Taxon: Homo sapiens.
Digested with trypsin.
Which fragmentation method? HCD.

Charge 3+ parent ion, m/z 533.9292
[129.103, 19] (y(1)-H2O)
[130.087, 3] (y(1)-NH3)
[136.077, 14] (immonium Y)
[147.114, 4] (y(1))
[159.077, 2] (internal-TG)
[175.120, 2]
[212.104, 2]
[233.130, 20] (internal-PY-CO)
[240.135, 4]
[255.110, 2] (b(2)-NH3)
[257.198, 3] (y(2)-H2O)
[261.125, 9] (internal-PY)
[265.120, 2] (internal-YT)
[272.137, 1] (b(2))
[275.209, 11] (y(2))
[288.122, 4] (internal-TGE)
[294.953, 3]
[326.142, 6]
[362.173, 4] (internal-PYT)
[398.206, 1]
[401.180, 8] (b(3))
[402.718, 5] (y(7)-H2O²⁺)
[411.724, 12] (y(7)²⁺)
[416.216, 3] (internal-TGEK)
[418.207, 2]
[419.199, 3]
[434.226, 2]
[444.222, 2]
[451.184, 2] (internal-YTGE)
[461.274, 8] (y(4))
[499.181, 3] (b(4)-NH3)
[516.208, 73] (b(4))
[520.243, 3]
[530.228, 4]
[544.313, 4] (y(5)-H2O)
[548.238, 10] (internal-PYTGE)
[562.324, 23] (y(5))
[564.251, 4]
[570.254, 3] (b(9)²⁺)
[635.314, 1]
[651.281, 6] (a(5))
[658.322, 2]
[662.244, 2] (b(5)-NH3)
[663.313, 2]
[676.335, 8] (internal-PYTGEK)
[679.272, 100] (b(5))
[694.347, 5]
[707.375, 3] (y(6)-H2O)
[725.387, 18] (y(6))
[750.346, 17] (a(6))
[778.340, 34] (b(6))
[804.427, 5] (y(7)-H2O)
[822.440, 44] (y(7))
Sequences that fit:
- DREDYVPYTGEKK | secure
PTMs: none | Theoretical neutral mass: 1598.7577 Da | Intensity explained: 91% | Backbone bonds with an ion: 10 of 12 | From protein: Tropomodulin-3 (TMOD3, Q9NYL9) | Residues: 82-94 | Taxon: Homo sapiens | Observed mass: 1598.766 Da